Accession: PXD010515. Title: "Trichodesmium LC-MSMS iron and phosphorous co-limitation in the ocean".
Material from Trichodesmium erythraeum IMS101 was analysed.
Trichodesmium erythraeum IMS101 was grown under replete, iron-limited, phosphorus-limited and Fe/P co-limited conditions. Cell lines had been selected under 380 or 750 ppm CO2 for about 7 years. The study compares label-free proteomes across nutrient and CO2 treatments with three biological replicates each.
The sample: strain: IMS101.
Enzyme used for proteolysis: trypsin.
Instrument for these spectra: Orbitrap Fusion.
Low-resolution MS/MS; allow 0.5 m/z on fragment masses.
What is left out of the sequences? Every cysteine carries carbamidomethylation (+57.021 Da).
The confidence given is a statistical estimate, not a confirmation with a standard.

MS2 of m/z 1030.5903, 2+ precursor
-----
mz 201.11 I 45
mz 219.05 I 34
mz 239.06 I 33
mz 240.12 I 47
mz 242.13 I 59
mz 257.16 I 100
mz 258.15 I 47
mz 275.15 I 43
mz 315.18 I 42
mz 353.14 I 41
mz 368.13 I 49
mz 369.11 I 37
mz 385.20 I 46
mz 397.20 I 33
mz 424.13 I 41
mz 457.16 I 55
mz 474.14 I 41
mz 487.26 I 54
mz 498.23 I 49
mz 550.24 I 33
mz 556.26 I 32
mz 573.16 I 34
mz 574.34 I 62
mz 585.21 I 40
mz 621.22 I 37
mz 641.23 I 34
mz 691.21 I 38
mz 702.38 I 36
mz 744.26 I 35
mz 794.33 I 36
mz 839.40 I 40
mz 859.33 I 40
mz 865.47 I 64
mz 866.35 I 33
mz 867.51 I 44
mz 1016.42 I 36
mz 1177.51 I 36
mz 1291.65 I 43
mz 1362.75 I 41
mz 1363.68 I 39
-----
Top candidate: SLQQQIASLLLYQSVLQK (secure)
Monoisotopic mass: 2059.1677 Da; Mass error: -0.8 ppm; Explained intensity: 40%; Backbone bonds with an ion: 10 of 17; From protein: AAA+ ATPase domain-containing protein (Tery_4062, Q10XF0); Organism: Trichodesmium erythraeum; Neutral mass: 2059.166 Da; Order taken from the database: S1-L2, S8-L11, V15-L16, Q17-K18
Explained peaks: 275.15 -> y2, 487.26 -> y4, 574.34 -> y5, 702.38 -> y6, 865.47 -> y7, 1291.65 -> y11, 1362.75 -> y12, 201.11 -> b2, 457.16 -> b4, 585.21 -> b5, 257.16 -> y2-H2O, 839.40 -> b8-NH3, 866.35 -> y7 isotope, 1363.68 -> y12 isotope